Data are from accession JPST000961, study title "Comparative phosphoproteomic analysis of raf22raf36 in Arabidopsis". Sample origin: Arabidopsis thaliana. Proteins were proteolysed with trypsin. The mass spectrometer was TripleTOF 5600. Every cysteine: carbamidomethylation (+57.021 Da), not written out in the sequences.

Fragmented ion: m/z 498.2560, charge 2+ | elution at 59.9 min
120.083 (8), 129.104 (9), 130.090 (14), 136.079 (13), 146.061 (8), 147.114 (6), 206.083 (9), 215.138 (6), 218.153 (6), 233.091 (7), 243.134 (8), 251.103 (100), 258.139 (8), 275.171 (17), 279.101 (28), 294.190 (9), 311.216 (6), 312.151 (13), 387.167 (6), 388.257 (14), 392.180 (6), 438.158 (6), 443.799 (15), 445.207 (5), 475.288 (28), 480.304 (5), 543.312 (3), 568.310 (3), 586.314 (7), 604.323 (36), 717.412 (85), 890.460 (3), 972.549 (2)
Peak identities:
| m/z | ion |
|---|---|
| 147.11 | y1 |
| 218.15 | y2 |
| 275.17 | y3 |
| 388.26 | y4 |
| 475.29 | y5 |
| 604.32 | y6 |
| 717.41 | y7 |
| 279.10 | b2 |
| 392.18 | b3 |
| 129.10 | y1-18 |
| 586.31 | y6-18 |
| 251.10 | a2 |
| 215.14 | internal-LE-28 |
| 243.13 | internal-LE |
Top hit: DYLESLGAK
Certainty: confident
Elemental formula: C44H70N10O16
Calculated monoisotopic mass: 994.4971 Da
Precursor mass error: +0.3 ppm
Explained intensity: 72%
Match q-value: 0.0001
Protein: FAM10 family protein At4g22670 (At4g22670, Q93YR3)
Position in protein: 33-41
Measured neutral mass: 994.497 Da